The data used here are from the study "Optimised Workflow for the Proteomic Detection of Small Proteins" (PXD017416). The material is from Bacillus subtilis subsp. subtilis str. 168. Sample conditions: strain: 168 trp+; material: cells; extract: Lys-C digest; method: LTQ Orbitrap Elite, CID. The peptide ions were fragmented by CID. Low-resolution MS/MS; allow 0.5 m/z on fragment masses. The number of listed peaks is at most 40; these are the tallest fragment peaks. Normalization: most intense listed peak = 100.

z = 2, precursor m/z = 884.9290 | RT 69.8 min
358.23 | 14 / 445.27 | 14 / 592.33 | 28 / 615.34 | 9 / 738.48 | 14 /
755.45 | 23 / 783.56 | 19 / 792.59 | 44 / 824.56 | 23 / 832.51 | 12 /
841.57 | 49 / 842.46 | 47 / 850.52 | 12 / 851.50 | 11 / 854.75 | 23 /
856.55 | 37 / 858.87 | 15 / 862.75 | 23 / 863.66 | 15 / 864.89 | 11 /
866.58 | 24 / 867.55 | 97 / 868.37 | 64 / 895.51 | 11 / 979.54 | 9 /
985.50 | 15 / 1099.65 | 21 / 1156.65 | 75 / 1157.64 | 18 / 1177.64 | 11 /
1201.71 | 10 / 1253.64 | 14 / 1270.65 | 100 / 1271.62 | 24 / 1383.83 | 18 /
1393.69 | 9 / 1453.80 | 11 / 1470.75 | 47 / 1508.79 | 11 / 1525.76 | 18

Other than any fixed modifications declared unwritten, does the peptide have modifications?
None to report.

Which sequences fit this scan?
GQISINGNETYFSNPK
Posterior probability: 99%

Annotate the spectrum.
| m/z | ion |
|---|---|
| 358.23 | y3 |
| 445.27 | y4 |
| 592.33 | y5 |
| 738.48 | y6-NH3 |
| 755.45 | y6 |
| 783.56 | y14-H2O(2+) |
| 792.59 | y14(2+) |
| 856.55 | y7 |
| 895.51 | b9-H2O |
| 985.50 | y8 |
| 1099.65 | y9 |
| 1156.65 | y10 |
| 1157.64 | y10+i |
| 1177.64 | b11 |
| 1253.64 | y11-NH3 |
| 1270.65 | y11 |
| 1271.62 | y11+i |
| 1383.83 | y12 |
| 1393.69 | b13-H2O |
| 1453.80 | y13-NH3 |
| 1470.75 | y13 |
| 1508.79 | b14-NH3 |
| 1525.76 | b14 |

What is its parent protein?
Ribose import ATP-binding protein RbsA (rbsA, P36947), residues 57 to 72.

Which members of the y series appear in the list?
y3, y4, y5, y6, y7, y8, y9, y10, y11, y12, y13 and y14.

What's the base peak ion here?
m/z 1270.65 = y11; the last 11 residues (NGNETYFSNPK), charge 1+.

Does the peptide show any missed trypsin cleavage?
None present.